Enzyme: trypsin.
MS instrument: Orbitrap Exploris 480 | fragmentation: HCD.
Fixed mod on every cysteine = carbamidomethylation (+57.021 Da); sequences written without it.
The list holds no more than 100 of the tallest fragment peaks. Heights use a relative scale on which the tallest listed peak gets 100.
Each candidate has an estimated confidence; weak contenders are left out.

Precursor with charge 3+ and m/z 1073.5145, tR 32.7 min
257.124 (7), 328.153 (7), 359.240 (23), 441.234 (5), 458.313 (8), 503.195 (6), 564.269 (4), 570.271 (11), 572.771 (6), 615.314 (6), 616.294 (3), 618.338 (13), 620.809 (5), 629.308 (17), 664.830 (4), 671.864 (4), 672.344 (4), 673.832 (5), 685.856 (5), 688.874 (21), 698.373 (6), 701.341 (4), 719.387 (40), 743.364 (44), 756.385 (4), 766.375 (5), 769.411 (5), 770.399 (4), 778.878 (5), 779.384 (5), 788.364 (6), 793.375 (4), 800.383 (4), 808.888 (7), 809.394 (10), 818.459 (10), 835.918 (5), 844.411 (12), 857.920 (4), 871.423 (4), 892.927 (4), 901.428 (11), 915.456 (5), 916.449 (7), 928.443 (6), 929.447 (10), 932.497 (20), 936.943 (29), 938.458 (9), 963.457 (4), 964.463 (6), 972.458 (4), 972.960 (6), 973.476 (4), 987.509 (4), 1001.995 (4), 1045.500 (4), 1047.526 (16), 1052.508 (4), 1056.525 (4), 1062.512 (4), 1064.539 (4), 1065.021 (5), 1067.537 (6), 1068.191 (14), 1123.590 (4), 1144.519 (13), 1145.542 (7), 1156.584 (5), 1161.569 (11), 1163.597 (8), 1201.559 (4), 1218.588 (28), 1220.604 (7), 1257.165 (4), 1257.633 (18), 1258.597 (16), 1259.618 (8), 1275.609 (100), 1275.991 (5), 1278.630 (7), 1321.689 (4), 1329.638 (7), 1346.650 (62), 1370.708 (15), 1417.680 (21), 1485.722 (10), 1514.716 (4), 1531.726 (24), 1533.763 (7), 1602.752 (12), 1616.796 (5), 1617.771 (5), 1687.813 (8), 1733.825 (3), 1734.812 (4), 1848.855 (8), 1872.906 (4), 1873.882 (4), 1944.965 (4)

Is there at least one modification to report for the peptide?
Negative.

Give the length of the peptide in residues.
30 residues.

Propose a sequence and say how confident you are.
{"TPELEKACSQLIDMANAAGGNDNVTCVLAR": "99%"}

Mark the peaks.
359.240 (y(3)); 458.313 (y(4)); 618.338 (y(5)); 719.387 (y(6)); 818.459 (y(7)); 932.497 (y(8)); 1047.526 (y(9)); 1161.569 (y(10)); 1218.588 (y(11)); 1275.609 (y(12)); 1346.650 (y(13)); 673.832 (y(13)^2); 1417.680 (y(14)); 1531.726 (y(15)); 766.375 (y(15)^2); 1602.752 (y(16)); 1733.825 (y(17)); 1848.855 (y(18)); 1145.542 (y(22)^2); 964.463 (y(27)^3); 328.153 (b(3)); 441.234 (b(4)); 570.271 (b(5)); 698.373 (b(6)); 769.411 (b(7)); 929.447 (b(8)); 1144.519 (b(10)); 572.771 (b(10)^2); 1257.633 (b(11)); 629.308 (b(11)^2); 1370.708 (b(12)); 685.856 (b(12)^2); 1485.722 (b(13)); 743.364 (b(13)^2); 1616.796 (b(14)); 808.888 (b(14)^2); 1687.813 (b(15)); 844.411 (b(15)^2); 901.428 (b(16)^2); 1872.906 (b(17)); 936.943 (b(17)^2); 972.458 (b(18)^2); 915.456 (y(8)-NH3); 1201.559 (y(11)-NH3); 1258.597 (y(12)-NH3); 1329.638 (y(13)-NH3); 664.830 (y(13)-H2O^2); 1514.716 (y(15)-NH3); 793.375 (y(16)-NH3^2); 972.960 (y(19)-NH3^2); 620.809 (b(11)-NH3^2); 800.383 (b(14)-NH3^2); 892.927 (b(16)-NH3^2); 928.443 (b(17)-NH3^2); 963.457 (b(18)-H2O^2); 257.124 (int(ANA)); 809.394 (b(14)^2 iso1)